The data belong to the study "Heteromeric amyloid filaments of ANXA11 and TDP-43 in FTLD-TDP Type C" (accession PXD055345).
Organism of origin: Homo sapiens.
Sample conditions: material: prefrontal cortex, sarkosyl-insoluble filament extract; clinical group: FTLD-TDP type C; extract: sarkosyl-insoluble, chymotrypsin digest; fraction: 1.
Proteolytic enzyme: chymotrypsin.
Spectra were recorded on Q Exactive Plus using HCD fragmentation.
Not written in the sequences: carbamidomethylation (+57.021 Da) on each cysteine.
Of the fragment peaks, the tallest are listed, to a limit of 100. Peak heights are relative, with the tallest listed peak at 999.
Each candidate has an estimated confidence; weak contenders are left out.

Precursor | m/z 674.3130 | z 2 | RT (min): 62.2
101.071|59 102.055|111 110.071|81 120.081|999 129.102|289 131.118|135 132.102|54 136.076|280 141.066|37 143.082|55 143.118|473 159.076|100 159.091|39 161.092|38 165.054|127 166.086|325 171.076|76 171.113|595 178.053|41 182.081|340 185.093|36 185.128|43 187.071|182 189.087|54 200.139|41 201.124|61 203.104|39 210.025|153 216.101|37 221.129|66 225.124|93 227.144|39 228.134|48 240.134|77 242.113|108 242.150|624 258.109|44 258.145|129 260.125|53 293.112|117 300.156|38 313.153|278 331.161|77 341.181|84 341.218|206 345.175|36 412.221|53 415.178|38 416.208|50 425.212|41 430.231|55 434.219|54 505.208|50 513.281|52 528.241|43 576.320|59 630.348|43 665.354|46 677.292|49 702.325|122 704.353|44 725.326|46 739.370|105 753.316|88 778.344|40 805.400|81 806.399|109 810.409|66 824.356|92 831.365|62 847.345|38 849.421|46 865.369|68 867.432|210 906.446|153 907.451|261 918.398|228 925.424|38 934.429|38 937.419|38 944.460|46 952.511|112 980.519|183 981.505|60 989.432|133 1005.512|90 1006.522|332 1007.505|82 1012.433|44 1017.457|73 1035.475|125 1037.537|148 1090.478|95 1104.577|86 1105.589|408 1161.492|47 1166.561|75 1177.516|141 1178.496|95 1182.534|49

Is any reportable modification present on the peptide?
None.

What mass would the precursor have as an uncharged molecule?
It is 1346.611 Da, since (m/z − 1.00728) × 2 gives that value.

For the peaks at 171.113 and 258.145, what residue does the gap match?
The step is 87.032; serine (S) has residue mass 87.032 and matches it.

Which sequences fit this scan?
VASTASEKCTFF (high, 99%)

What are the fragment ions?
166.086 (y1+ +F), 313.153 (y2+ +F), 702.325 (y5+ +KCT), 831.365 (y6+ +E), 918.398 (y7+ +S), 989.432 (y8+ +A), 1090.478 (y9+ +T), 1177.516 (y10+ +S), 171.113 (b2+ +VA), 258.145 (b3+ +S), 430.231 (b5+ +TA), 934.429 (b9+), 1035.475 (b10+ +T), 1182.534 (b11+ +F), 240.134 (b3-H2O+), 341.181 (b4-H2O+), 412.221 (b5-H2O+), 1017.457 (b10-H2O+), 143.118 (a2+), 242.113 (int(AST-H2O)), 260.125 (int(AST)), 331.161 (int(ASTA)), 345.175 (int(SEK)), 505.208 (int(SEKC)), 102.055 (imm(E)), 120.081 (imm(F))

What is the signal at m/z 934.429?
The m/z 934.429 peak is b9+, meaning the first 9 residues (VASTASEKC), charge 1+.

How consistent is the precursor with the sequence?
By calculation the m/z is 674.3161, which means an error of -4.6 ppm.

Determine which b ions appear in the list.
b2, b3, b5, b9, b10 and b11.

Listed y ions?
y1, y2, y5, y6, y7, y8, y9 and y10.